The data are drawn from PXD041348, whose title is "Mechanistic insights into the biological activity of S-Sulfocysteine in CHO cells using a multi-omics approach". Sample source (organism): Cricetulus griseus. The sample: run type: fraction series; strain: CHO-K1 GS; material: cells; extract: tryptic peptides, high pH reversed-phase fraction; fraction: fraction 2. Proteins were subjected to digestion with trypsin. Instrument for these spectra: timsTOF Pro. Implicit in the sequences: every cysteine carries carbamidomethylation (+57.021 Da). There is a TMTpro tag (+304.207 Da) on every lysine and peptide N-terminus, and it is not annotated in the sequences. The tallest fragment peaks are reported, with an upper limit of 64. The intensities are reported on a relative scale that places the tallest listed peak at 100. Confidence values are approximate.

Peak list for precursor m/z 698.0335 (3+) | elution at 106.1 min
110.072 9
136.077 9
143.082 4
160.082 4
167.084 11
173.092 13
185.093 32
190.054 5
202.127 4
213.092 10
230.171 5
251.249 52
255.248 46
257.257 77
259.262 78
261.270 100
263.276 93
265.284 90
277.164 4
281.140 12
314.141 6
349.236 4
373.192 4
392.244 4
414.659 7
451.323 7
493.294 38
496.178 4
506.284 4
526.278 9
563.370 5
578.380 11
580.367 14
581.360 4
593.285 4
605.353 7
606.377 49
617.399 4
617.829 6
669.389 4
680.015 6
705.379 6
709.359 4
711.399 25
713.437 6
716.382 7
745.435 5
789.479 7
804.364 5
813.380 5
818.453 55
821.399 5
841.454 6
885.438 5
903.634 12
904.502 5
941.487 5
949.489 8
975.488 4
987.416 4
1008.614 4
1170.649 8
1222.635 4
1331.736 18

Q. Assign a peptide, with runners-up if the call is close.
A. STLPDMTTTEMEK 0.99

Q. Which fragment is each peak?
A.
  451.32 y1
  580.37 y2
  711.40 y3
  941.49 y5
  392.24 b1
  493.29 b2
  606.38 b3
  818.45 b5
  949.49 b6
  578.38 a3

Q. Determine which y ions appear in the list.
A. y1, y2, y3 and y5.

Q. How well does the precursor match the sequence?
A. Expected m/z 698.0314; deviation +3.0 ppm.

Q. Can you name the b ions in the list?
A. b1, b2, b3, b5 and b6.